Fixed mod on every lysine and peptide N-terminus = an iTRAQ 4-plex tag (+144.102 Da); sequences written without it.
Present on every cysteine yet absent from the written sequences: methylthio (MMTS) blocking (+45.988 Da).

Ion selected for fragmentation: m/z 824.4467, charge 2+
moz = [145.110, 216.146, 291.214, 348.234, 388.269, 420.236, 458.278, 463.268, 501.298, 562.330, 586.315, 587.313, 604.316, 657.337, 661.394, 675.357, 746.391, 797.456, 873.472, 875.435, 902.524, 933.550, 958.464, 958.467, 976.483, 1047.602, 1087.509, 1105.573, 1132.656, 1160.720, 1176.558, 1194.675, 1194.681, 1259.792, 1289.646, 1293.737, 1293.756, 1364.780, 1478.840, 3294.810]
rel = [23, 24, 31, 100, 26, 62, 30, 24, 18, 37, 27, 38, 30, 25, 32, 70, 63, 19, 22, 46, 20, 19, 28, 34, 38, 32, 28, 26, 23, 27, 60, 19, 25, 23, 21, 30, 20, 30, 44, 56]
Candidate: GFAPSAAETEALLNL (prob. 90%)
Monoisotopic mass: 1646.8637 Da
Precursor mass error: +9.2 ppm
Residues whose order the peaks leave open: G1-A3, P4-S5, E10-A11, L13-L15
Ions assigned:
cleaved tag 145.110
b3 420.236
b5 604.316
b6 675.357
b7 746.391
b8 875.435
b9-H2O 958.467
b9 976.483
b10-H2O 1087.509
b11 1176.558
b12 1289.646

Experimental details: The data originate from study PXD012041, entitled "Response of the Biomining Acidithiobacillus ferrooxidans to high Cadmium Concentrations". The biological source of the sample is Acidithiobacillus ferrooxidans ATCC 53993. Sample conditions: strain: ATCC 53993; material: cells; itraq mix: control (114), adapted to 100 mM CdSO4 (115), 60 min shock in 75 mM CdSO4 (116). enzyme=trypsin. For these measurements the instrument was TripleTOF 5600.